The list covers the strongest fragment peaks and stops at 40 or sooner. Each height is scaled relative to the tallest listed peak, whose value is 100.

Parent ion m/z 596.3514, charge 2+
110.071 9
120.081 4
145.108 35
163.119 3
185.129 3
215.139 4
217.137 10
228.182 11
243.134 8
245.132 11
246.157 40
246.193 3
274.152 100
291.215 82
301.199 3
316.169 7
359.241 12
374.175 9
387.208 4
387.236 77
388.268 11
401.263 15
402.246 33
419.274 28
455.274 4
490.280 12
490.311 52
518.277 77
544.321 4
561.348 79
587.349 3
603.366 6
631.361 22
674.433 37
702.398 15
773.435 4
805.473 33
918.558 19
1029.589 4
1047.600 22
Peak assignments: 291.215 [y1] | 419.274 [y2] | 490.311 [y3] | 561.348 [y4] | 674.433 [y5] | 805.473 [y6] | 918.558 [y7] | 274.152 [b1] | 387.236 [b2] | 518.277 [b3] | 631.361 [b4] | 702.398 [b5] | 773.435 [b6] | 401.263 [y2-H2O] | 402.246 [y2-NH3] | 544.321 [y4-NH3] | 246.157 [a1] | 359.241 [a2] | 490.280 [a3] | 603.366 [a4] | 587.349 [precursor-H2O²⁺] | 185.129 [IA internal] | 217.137 [IM-CO internal] | 245.132 [IM internal] | 316.169 [MIA internal] | 387.208 [MIAA internal] | 145.108 [tag ion]
Candidates, best first:
- [iTRAQ4plex]-EIMIAAQK[iTRAQ4plex]	99%
PTMs: an iTRAQ 4-plex tag on the N-terminus and an iTRAQ 4-plex tag on K8 | Molecular formula: C47[13C]6H94N12[15N]2O14S | Monoisotopic mass: 1190.6937 Da | Mass error: -4.5 ppm | Matched intensity: 90% | Backbone bonds with an ion: 7 of 7 | Observed mass: 1190.688 Da | Residues the ladder does not order: none

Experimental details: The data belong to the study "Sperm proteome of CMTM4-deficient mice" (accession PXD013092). Sample: Mus musculus. Enzymatic digestion was performed using trypsin. Acquired on Q Exactive.